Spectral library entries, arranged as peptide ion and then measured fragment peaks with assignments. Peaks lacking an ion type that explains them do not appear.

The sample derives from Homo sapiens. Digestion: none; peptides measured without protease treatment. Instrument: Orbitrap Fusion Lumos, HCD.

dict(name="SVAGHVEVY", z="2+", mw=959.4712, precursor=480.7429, peak_list=[(110.071, 172, "immonium H"), (136.076, 399, "immonium Y"), (159.113, 999, "a2"), (182.081, 631, "y1"), (187.108, 243, "b2"), (266.125, 270, "AGH internal"), (281.149, 75, "y2"), (294.157, 49, "GHV internal"), (365.193, 192, "VAGH internal"), (423.198, 125, "GHVE internal"), (424.231, 67, "a5"), (452.225, 143, "b5"), (551.292, 157, "b6"), (652.340, 73, "a7"), (662.327, 76, "b7-H2O"), (680.336, 495, "b7"), (751.411, 69, "a8"), (756.370, 47, "y7-H2O"), (774.378, 156, "y7"), (779.404, 155, "b8")])
Assignment confidence: 99%